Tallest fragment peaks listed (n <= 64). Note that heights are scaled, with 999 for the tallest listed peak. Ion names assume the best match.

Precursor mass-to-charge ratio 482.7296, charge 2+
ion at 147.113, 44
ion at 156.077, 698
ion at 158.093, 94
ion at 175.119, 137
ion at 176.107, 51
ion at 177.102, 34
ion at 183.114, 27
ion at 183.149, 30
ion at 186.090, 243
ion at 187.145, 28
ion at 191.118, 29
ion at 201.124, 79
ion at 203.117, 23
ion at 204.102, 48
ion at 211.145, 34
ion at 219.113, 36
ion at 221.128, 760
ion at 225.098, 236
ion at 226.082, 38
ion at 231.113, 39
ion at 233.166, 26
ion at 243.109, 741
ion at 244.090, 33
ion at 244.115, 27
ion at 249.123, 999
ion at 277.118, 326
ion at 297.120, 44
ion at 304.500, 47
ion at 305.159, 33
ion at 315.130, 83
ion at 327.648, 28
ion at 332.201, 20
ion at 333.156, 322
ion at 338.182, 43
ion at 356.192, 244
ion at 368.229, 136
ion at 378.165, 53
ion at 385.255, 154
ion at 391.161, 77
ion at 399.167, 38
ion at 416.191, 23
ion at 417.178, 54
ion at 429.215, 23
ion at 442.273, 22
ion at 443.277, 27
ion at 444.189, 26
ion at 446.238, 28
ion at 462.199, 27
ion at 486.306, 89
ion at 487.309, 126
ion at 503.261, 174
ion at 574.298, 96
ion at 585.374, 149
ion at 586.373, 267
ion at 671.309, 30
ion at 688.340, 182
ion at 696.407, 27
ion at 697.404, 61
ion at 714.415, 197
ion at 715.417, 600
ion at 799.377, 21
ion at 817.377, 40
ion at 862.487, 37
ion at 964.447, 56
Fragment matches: 156.08 y1 +H, 243.11 y2 +S, 356.19 y3 +L, 503.26 y4 +F, 574.30 y5 +A, 688.34 y6 +N, 817.38 y7 +E, 277.12 b2 +FE, 391.16 b3 +N, 462.20 b4 +A, 225.10 y2-18, 338.18 y3-18, 671.31 y6-17, 799.38 y7-18, 444.19 b4-18, 249.12 a2, 964.45 precursor, 183.11 int LS-18, 191.12 int AF-28, 201.12 int LS, 219.11 int AF, 226.08 int EN-18, 244.09 int EN, 297.12 int ENA-18, 315.13 int ENA, 333.16 int NAF, 446.24 int NAFL
Top candidate: FENAFLSH - almost certain, 99%
Modifications: none
Chemical formula: C45H61N11O13
Calculated mass: 963.4450 Da
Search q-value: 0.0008
Protein: ATP synthase F(1) complex subunit alpha, mitochondrial (ATP5F1A, P25705)
Organism: Homo sapiens
Specificity: one end was not made by the enzyme
Order taken from the database: none

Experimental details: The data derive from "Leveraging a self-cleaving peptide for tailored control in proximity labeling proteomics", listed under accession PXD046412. Sample from Homo sapiens. Enzyme used for proteolysis: trypsin. The mass spectrometer used for acquisition was Q Exactive HF. Note that fragments of known charge are reported as if singly charged.